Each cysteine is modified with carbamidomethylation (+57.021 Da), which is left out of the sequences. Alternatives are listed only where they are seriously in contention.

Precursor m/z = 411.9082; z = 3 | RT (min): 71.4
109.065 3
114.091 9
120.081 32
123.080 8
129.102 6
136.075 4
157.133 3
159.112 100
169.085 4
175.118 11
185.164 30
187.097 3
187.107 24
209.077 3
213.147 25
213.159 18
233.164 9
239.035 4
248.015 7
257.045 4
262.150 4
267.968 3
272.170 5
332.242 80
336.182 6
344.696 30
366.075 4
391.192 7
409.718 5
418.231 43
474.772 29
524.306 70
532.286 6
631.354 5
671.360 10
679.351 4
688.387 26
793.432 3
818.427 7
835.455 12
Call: SVVIFPYRPR (prob. 99%)
PTMs: none
Theoretical neutral mass: 1232.7030 Da
Mass error: -0.2 ppm
Matched intensity: 69%
Cleavages seen: 6 of 9
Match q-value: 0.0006
Protein: DNA-directed RNA polymerase subunit beta (POLR3B, A0A2B4RJ38)
Species: Stylophora pistillata
Measured neutral mass: 1232.703 Da
Interpreted peaks:
109.065 3 unknown
114.091 9 unknown
120.081 32 imm. F
123.080 8 unknown
129.102 6 unknown
136.075 4 imm. Y
157.133 3 unknown
159.112 100 a2
169.085 4 unknown
175.118 11 y1
185.164 30 internal VI-28
187.097 3 unknown
187.107 24 b2
209.077 3 unknown
213.147 25 unknown
213.159 18 internal VI
233.164 9 unknown
239.035 4 unknown
248.015 7 unknown
257.045 4 unknown
262.150 4 unknown
267.968 3 unknown
272.170 5 y2
332.242 80 unknown
336.182 6 y5-17^2
344.696 30 y5^2
366.075 4 unknown
391.192 7 unknown
409.718 5 y6-17^2
418.231 43 y6^2
474.772 29 y7^2
524.306 70 y8^2
532.286 6 unknown
631.354 5 unknown
671.360 10 y5-17
679.351 4 unknown
688.387 26 y5
793.432 3 unknown
818.427 7 y6-17
835.455 12 y6

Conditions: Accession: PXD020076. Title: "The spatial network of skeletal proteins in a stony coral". Sample from Stylophora pistillata. Experimental condition: material: skeleton (cleaned skeletal powder); treatment: BS3 cross-linking; extract: EDTA-insoluble skeletal organic matrix. Digested with trypsin. Mass spectrometer: Q Exactive HF.